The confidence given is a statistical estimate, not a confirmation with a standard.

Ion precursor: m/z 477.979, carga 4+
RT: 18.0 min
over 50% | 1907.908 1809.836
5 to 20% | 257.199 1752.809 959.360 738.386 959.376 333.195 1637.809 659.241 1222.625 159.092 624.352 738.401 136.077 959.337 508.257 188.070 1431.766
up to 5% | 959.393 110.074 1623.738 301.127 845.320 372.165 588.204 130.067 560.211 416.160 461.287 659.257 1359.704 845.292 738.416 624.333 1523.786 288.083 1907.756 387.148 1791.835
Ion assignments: y2 +KW 333.195; y3 +K 461.287; y4 +Y 624.352; y5 +N 738.386; y9 1222.625; y10 +H 1359.704; y11^3 +Y 508.257; y12 +D 1637.809; y13 +D 1752.809; y14 +G 1809.836; b4 387.148; y14-H2O 1791.835; internal KK 257.199; internal GDD 288.083; internal YH 301.127; internal YHA 372.165; H immonium 110.074; Y immonium 136.077; W immonium 159.092
Best match: VGDDYHAWNINYKKW [0.99]
Formula: C90H121N23O24 | Theoretical neutral mass: 1907.8955 Da | Cleavages seen: 10 of 14 | Source protein: Voltage-gated hydrogen channel 1 (HVCN1, Q96D96) | Organism: Homo sapiens | Neutral mass: 1907.887 Da

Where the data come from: The sample derives from Homo sapiens. Note that the peptides were measured with no protease digestion. Analysis was carried out on TripleTOF 5600.